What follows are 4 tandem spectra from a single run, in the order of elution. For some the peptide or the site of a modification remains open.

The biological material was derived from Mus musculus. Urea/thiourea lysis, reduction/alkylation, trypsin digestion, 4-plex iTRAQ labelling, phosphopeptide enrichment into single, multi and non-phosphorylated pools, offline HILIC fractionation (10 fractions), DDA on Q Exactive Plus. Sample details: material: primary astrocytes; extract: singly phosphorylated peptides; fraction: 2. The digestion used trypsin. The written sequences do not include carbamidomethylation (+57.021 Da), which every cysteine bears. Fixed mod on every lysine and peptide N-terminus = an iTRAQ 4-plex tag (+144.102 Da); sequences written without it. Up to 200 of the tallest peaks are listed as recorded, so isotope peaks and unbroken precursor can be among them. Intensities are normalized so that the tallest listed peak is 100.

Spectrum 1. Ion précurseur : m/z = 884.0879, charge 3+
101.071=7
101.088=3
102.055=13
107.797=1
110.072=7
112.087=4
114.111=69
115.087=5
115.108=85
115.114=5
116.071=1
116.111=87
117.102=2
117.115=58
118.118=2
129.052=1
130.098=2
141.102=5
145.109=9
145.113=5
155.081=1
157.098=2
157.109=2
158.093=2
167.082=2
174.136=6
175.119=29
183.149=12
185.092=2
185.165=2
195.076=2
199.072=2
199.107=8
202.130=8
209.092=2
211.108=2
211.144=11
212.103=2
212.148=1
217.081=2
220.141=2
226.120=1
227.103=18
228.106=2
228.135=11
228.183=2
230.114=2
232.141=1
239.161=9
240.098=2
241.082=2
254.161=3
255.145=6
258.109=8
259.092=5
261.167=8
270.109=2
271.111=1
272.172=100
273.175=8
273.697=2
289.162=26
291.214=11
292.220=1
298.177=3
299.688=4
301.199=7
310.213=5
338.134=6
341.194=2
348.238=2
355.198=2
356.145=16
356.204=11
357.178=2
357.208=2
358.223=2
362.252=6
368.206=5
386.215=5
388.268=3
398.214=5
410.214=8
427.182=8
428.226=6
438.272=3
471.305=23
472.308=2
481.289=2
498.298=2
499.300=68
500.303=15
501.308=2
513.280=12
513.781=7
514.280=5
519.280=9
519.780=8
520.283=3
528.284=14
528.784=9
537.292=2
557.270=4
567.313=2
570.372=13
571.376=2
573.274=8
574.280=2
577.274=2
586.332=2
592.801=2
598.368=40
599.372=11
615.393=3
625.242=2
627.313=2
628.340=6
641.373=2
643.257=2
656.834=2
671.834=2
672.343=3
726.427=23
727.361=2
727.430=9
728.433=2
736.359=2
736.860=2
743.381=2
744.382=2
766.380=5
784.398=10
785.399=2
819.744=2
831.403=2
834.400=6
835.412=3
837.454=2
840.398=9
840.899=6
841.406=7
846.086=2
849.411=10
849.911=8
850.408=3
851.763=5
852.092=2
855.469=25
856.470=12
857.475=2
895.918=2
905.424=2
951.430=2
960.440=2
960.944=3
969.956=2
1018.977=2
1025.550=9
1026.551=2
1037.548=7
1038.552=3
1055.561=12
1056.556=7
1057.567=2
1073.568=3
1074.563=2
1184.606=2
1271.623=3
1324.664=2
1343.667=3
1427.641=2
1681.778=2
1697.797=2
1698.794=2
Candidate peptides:
1. GSPIVQEPEEASEPKEESS(+79.97)PR (0.95)
Mods: phosphorylation on S19; Molecular formula: C103[13C]6H177N28[15N]2O44P; Error: +0.2 ppm
What each peak is: 175.119: y1 +R | 272.172: y2 +P | 577.274: y8++ | 202.130: b1 +G | 289.162: b2 +S | 386.215: b3 +P | 499.300: b4 +I | 598.368: b5 +V | 726.427: b6 +Q | 855.469: b7 +E | 157.109: y1-H2O | 158.093: y1-NH3 | 254.161: y2-H2O | 255.145: y2-NH3 | 341.194: y3-H3PO4 | 428.226: y4-H3PO4 | 557.270: y5-H3PO4 | 1055.561: y8-H3PO4 | 528.284: y8-H3PO4++ | 1184.606: y9-H3PO4 | 592.801: y9-H3PO4++ | 671.834: y11-H3PO4++ | 736.359: y12-H3PO4++ | 1697.797: y14-H3PO4 | 849.411: y14-H3PO4++ | 368.206: b3-H2O | 481.289: b4-H2O | 837.454: b7-H2O | 174.136: a1 | 261.167: a2 | 358.223: a3 | 471.305: a4 | 570.372: a5 | 157.098: internal SP-CO | 167.082: internal SP-H2O | 183.149: internal PI-CO | 185.092: internal SP | 199.072: internal SE-H2O | 199.107: internal EP-CO | 209.092: internal EP-H2O | 211.144: internal PI | 217.081: internal SE | 227.103: internal EP | 228.135: internal VQ | 230.114: internal QE-CO | 240.098: internal QE-H2O | 241.082: internal EE-H2O | 258.109: internal QE | 259.092: internal EE | 298.177: internal SPI | 310.213: internal PIV | 338.134: internal EPE-H2O | 356.145: internal EPE | 357.178: internal VQE | 427.182: internal PEEA | 438.272: internal PIVQ | 567.313: internal PIVQE | 586.332: internal SEPK | 628.340: internal EPKE | 643.257: internal PEEASE | 101.071: Imm-Q | 102.055: Imm-E | 112.087: Imm-R-NH3 | 145.109: cleaved tag | 114.111: tag reporter | 115.108: tag reporter | 115.114: tag reporter | 116.111: tag reporter | 117.102: tag reporter | 117.115: tag reporter | 118.118: tag reporter isotope | 212.148: internal PI isotope | 228.106: internal EP isotope | 273.175: y2 isotope | 472.308: a4 isotope | 500.303: b4 isotope | 501.308: b4 2nd isotope | 528.784: y8-H3PO4++ isotope | 571.376: a5 isotope | 599.372: b5 isotope | 727.430: b6 isotope | 728.433: b6 2nd isotope | 736.860: y12-H3PO4++ isotope | 849.911: y14-H3PO4++ isotope | 850.408: y14-H3PO4++ 2nd isotope | 856.470: b7 isotope | 857.475: b7 2nd isotope | 1056.556: y8-H3PO4 isotope | 1057.567: y8-H3PO4 2nd isotope | 1698.794: y14-H3PO4 isotope

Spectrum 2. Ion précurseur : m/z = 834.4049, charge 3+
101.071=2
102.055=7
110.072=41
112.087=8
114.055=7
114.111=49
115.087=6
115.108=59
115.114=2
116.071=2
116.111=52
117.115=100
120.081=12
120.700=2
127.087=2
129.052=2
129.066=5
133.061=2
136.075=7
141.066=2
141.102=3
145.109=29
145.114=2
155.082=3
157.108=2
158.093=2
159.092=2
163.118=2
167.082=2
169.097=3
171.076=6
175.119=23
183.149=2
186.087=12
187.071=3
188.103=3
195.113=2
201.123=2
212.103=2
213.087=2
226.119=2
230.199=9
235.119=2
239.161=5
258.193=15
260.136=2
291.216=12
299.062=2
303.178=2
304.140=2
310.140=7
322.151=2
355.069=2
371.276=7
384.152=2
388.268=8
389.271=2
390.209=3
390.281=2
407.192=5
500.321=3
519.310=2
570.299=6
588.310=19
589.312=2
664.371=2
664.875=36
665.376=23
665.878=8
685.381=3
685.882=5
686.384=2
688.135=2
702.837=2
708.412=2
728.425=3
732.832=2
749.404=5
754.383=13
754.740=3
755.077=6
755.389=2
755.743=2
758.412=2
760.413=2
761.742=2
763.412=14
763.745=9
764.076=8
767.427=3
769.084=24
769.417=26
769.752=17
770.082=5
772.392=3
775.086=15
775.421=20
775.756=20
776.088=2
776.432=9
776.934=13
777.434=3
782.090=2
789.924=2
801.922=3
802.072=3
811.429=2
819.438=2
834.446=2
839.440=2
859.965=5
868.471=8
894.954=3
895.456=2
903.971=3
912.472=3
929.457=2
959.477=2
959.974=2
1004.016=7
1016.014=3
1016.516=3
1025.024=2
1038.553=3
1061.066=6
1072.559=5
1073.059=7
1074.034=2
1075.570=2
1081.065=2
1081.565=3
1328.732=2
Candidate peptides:
1. LLEGEEERLRLS(+79.97)PS(+79.97)PTSQR (0.98)
Mods: phosphorylation on S12 and phosphorylation on S14; Molecular formula: C96[13C]3H171N30[15N]O40P2; Error: +3.3 ppm
What each peak is: 175.119: y1 +R | 303.178: y2 +Q | 390.209: y3 +S | 588.310: y5 +PT | 258.193: b1 +L | 371.276: b2 +L | 500.321: b3 +E | 685.381: b10++ | 157.108: y1-H2O | 158.093: y1-NH3 | 570.299: y5-H2O | 754.383: y7-H3PO4 | 230.199: a1 | 101.071: Imm-Q | 102.055: Imm-E | 112.087: Imm-R-NH3 | 145.109: cleaved tag | 114.111: tag reporter | 115.108: tag reporter | 115.114: tag reporter | 116.111: tag reporter | 117.115: tag reporter | 589.312: y5 isotope | 685.882: b10++ isotope | 686.384: b10++ 2nd isotope | 755.389: y7-H3PO4 isotope

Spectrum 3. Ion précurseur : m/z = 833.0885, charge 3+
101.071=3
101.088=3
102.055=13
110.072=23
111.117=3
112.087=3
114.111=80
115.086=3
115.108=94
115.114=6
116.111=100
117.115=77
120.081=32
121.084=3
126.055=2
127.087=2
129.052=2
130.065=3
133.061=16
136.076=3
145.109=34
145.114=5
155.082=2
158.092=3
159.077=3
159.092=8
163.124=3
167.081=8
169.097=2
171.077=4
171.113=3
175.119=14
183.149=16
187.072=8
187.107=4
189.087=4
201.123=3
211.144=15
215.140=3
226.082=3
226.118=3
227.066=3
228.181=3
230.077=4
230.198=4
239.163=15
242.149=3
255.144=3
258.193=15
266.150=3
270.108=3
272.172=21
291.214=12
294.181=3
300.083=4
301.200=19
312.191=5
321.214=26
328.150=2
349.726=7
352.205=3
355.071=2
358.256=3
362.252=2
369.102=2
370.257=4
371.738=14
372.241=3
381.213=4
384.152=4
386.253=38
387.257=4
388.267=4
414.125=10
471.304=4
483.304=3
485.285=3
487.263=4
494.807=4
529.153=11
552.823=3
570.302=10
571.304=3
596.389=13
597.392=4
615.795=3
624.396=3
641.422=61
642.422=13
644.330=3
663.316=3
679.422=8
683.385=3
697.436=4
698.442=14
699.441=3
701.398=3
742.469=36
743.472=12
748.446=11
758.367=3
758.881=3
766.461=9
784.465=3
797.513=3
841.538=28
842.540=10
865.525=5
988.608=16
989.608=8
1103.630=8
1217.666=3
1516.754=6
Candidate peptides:
1. LQPLTSVDS(+79.97)DNDFVTPKPR (0.98)
Mods: phosphorylation on S9; Molecular formula: C101[13C]6H174N27[15N]2O37P; Error: -2.7 ppm
What each peak is: 175.119: y1 +R | 272.172: y2 +P | 641.422: y4 +PK | 321.214: y4++ | 742.469: y5 +T | 371.738: y5++ | 841.538: y6 +V | 988.608: y7 +F | 494.807: y7++ | 1103.630: y8 +D | 1217.666: y9 +N | 258.193: b1 +L | 386.253: b2 +Q | 483.304: b3 +P | 596.389: b4 +L | 697.436: b5 +T | 784.465: b6 +S | 158.092: y1-NH3 | 255.144: y2-NH3 | 624.396: y4-NH3 | 1516.754: y12-H3PO4 | 758.881: y12-H3PO4++ | 679.422: b5-H2O | 766.461: b6-H2O | 865.525: b7-H2O | 230.198: a1 | 358.256: a2 | 169.097: internal SV-H2O | 171.077: internal TS-H2O | 183.149: internal PL-CO | 187.107: internal SV | 189.087: internal TS | 201.123: internal VT | 211.144: internal PL | 215.140: internal LT | 226.118: internal QP | 230.077: internal DN | 294.181: internal PLT-H2O | 312.191: internal PLT | 370.257: internal PK | 471.304: internal TPK | 101.071: Imm-Q | 112.087: Imm-R-NH3 | 120.081: Imm-F | 145.109: cleaved tag | 114.111: tag reporter | 115.108: tag reporter | 115.114: tag reporter | 116.111: tag reporter | 117.115: tag reporter | 121.084: Imm-F isotope | 372.241: y5++ isotope | 387.257: b2 isotope | 597.392: b4 isotope | 642.422: y4 isotope | 743.472: y5 isotope | 842.540: y6 isotope | 989.608: y7 isotope

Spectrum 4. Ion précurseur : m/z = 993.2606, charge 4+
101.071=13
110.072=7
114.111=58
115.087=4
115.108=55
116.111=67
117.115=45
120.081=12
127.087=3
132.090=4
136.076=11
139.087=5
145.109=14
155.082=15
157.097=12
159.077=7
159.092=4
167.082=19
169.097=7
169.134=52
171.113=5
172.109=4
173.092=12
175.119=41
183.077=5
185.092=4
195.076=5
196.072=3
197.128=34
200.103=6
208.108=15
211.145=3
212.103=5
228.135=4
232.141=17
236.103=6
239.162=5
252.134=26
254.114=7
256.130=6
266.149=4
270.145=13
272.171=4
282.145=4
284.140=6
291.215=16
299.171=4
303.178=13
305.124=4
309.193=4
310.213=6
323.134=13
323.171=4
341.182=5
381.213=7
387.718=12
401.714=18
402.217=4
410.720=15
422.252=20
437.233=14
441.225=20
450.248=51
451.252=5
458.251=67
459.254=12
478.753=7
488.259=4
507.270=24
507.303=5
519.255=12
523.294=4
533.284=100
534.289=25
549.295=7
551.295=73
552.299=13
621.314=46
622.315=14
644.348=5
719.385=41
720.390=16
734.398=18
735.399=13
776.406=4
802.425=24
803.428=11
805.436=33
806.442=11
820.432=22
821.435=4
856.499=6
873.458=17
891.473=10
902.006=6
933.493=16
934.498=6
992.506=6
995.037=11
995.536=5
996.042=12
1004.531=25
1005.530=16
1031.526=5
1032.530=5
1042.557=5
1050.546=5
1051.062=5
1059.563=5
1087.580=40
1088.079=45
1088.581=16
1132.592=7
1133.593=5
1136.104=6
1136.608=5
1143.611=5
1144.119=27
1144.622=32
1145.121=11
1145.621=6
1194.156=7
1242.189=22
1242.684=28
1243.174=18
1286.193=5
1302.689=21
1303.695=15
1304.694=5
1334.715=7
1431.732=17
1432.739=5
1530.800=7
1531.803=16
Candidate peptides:
1. SAFTPATATGSS(+79.97)PSPVLGQGEKVEGLQAQALYPWR (0.45)
2. SAFTPATATGSSPS(+79.97)PVLGQGEKVEGLQAQALYPWR (0.25)
3. SAFTPATAT(+79.97)GSSPSPVLGQGEKVEGLQAQALYPWR (0.20)
4. SAFTPATATGS(+79.97)SPSPVLGQGEKVEGLQAQALYPWR (0.10)
What each peak is (first sequence): 175.119: y1 +R | 458.251: y3 +PW | 621.314: y4 +Y | 734.398: y5 +L | 805.436: y6 +A | 933.493: y7 +Q | 1004.531: y8 +A | 1132.592: y9 +Q | 1302.689: y11 +GL | 1431.732: y12 +E | 1530.800: y13 +V | 902.006: y14++ +K | 995.037: y16++ +GE | 1087.580: y18++ +GQ | 1144.119: y19++ +L | 1242.189: y21++ +PV | 232.141: b1 +S | 303.178: b2 +A | 450.248: b3 +F | 551.295: b4 +T | 719.385: b6 +PA | 820.432: b7 +T | 891.473: b8 +A | 441.225: y3-NH3 | 1050.546: y17-NH3++ | 533.284: b4-H2O | 802.425: b7-H2O | 873.458: b8-H2O | 1031.526: b10-H2O | 422.252: a3 | 155.082: internal AT-H2O | 157.097: internal PS-CO | 159.077: internal TG | 167.082: internal PS-H2O | 169.097: internal PA | 169.134: internal PV-CO | 171.113: internal LG | 172.109: internal QA-CO | 173.092: internal AT | 185.092: internal PS | 197.128: internal PV | 200.103: internal QA | 252.134: internal TPA-H2O | 270.145: internal TPA | 282.145: internal PSP | 284.140: internal PW | 299.171: internal LGQ | 310.213: internal PVL | 341.182: internal PATA | 381.213: internal PSPV | 101.071: Imm-Q | 120.081: Imm-F | 136.076: Imm-Y | 159.092: Imm-W | 145.109: cleaved tag | 114.111: tag reporter | 115.108: tag reporter | 116.111: tag reporter | 117.115: tag reporter | 451.252: b3 isotope | 459.254: y3 isotope | 534.289: b4-H2O isotope | 552.299: b4 isotope | 622.315: y4 isotope | 720.390: b6 isotope | 735.399: y5 isotope | 803.428: b7-H2O isotope | 806.442: y6 isotope | 821.435: b7 isotope | 934.498: y7 isotope | 995.536: y16++ isotope | 1005.530: y8 isotope | 1032.530: b10-H2O isotope | 1088.079: y18++ isotope | 1088.581: y18++ 2nd isotope | 1133.593: y9 isotope | 1144.622: y19++ isotope | 1145.121: y19++ 2nd isotope | 1145.621: y19++ 3rd isotope | 1242.684: y21++ isotope | 1303.695: y11 isotope | 1304.694: y11 2nd isotope | 1432.739: y12 isotope